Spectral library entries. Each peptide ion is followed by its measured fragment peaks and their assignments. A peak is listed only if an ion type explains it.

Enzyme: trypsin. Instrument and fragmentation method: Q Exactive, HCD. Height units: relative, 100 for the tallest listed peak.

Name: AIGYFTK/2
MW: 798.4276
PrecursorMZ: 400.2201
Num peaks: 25
74.061 2 imm(T)
84.081 7 imm(K-NH3)
86.097 96 imm(L/I)
120.081 13 imm(F)
129.102 8 y1-H2O
130.086 3 y1-NH3
136.075 3 imm(Y)
143.117 4 internal-IG-CO
147.112 8 y1
157.133 100 a2
171.113 1 internal-IG
185.128 14 b2
193.096 2 internal-GY-CO
221.091 4 internal-GY
221.127 2 internal-FT-CO
230.149 4 y2-H2O
248.159 18 y2
249.123 2 internal-FT
368.159 6 internal-GYF
395.227 10 y3
469.203 4 internal-GYFT
558.289 2 y4
597.299 1 y5-H2O
615.310 49 y5
728.389 2 y6
Estimated probability: 99%

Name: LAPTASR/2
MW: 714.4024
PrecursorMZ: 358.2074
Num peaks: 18
70.066 49 imm(P)
86.097 40 imm(L/I)
112.087 1 imm(R-NH3)
157.133 22 a2
158.092 1 y1-NH3
159.076 5 internal-AS
171.112 8 internal-PT-CO
175.118 13 y1
185.128 12 b2
199.106 5 internal-PT
257.140 3 y5-H2O²⁺
266.146 100 y5²⁺
301.665 2 y6²⁺
333.187 12 y3
434.234 26 y4
513.273 3 y5-H2O
531.286 37 y5
602.320 3 y6
Estimated probability: 98%

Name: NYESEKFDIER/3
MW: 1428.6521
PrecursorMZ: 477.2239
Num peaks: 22
102.055 22 imm(E)
120.081 45 imm(F)
136.075 100 imm(Y)
175.118 62 y1
189.086 12 internal-ES-CO
199.071 9 internal-ES-H2O
217.081 10 internal-ES
250.118 85 a2
261.086 13 b2-NH3
278.112 14 b2
304.159 22 y2
404.221 32 y6²⁺
417.244 44 y3
459.737 10 y7-H2O²⁺
468.742 10 y7²⁺
512.257 98 y8²⁺
532.270 54 y4
567.772 83 y9-H2O²⁺
576.777 48 y9²⁺
658.308 23 y10²⁺
679.338 68 y5
807.433 24 y6
Estimated probability: 99%